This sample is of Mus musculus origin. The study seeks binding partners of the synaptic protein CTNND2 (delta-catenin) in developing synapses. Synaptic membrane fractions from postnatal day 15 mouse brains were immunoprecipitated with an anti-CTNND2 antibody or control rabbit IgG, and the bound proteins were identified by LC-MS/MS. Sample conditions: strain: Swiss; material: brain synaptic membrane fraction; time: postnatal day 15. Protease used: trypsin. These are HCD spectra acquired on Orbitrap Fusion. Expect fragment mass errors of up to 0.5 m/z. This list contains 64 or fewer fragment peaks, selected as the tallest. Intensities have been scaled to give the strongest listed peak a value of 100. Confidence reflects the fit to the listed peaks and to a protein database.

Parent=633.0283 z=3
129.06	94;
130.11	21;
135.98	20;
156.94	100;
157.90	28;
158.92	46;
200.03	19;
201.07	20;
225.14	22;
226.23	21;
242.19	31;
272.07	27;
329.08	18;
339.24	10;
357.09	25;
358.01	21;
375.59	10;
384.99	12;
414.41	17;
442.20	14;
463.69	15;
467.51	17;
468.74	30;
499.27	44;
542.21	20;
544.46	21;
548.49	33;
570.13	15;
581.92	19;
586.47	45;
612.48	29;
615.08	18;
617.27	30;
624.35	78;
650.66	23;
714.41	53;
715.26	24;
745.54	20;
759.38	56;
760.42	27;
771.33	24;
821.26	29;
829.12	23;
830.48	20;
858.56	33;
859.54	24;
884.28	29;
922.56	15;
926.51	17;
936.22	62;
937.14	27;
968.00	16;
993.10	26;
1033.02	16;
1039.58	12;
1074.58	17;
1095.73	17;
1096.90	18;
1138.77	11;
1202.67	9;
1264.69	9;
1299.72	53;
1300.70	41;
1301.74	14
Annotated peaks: b2-17 (225.14), b2 (242.19), y2 (272.07), a3 (329.08), b3-18 or b6-18(2+) (339.24), b3 (357.09), b8(2+) (463.69), y4 (499.27), b10(2+) (570.13), y5 (612.48), y11(2+) (650.66), y12(2+) (714.41), y6 (759.38), y6 M+1 (760.42), y13(2+) (771.33), y7 (858.56), b8 (926.51), b9 (1039.58), y9 (1074.58), b10 (1138.77), y10 (1202.67), y11 (1299.72), y11 M+1 (1300.70)
Peptide matches:
1) IQDLKPQCIVFLNIPR (0.99)
Modified residues: none
Calculated mass: 1896.0655 Da
Error: -1.3 ppm
Intensity explained: 35%
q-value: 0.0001
Organism: Mus musculus
Neutral mass: 1896.063 Da
Residues the ladder does not order: I1-Q2, N13-I14, P15-R16